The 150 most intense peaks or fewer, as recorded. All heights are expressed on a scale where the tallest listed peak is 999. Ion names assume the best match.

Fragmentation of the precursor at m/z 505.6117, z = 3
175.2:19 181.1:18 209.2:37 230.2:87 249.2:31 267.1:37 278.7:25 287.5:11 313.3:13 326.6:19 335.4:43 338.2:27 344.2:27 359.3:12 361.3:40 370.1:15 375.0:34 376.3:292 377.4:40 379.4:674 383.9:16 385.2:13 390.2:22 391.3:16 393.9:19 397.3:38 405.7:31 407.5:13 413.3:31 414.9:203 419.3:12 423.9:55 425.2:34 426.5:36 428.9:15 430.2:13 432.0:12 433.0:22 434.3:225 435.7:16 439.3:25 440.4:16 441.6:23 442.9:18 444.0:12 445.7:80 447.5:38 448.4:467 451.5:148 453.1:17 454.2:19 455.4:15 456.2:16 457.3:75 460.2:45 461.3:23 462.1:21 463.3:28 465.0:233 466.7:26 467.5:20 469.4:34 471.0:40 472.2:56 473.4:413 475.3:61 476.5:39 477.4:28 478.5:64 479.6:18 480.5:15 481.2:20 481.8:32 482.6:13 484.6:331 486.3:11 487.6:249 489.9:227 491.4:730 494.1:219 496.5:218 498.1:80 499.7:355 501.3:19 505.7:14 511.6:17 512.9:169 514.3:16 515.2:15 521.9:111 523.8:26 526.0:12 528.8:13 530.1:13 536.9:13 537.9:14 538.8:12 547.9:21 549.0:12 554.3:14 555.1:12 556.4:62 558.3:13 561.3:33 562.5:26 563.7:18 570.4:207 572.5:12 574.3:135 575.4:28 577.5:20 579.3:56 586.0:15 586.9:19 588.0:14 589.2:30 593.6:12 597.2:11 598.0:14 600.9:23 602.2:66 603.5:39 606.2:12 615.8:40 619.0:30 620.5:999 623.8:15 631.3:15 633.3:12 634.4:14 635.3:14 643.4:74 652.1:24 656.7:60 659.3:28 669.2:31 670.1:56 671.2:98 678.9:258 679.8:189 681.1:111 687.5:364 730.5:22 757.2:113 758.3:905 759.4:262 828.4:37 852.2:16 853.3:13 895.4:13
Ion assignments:
376.3: y1
491.4: y2
620.5: y3
379.4: y4(2+)
414.9: y5(2+)
521.9: y7(2+)
473.4: b2
574.3: b3
687.5: b4
758.3: b5
448.4: b6(2+)
570.4: b8(2+)
512.9: b7(2+) or y7-H2O(2+)
499.7: precursor-H2O(3+)
377.4: y1 iso1
575.4: b3 iso1
759.4: b5 iso1
First choice: (+229.16)-NETIAHEDK(+229.16) [almost certain, 99%]
PTMs: a TMT 6/10/11-plex tag on the N-terminus and a TMT 6/10/11-plex tag on K9; Molecular formula: C59[13C]8H109N15[15N]2O22; Calculated monoisotopic mass: 1513.8142 Da; Precursor mass error: -0.6 ppm; Matched intensity: 52%; Order taken from the database: N1-E2

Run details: The sample originates from Sus scrofa domesticus. The proteins underwent trypsin digestion. Fragmentation by CID; spectra measured on Orbitrap Fusion Lumos. Fragment m/z values are accurate only to about 0.5.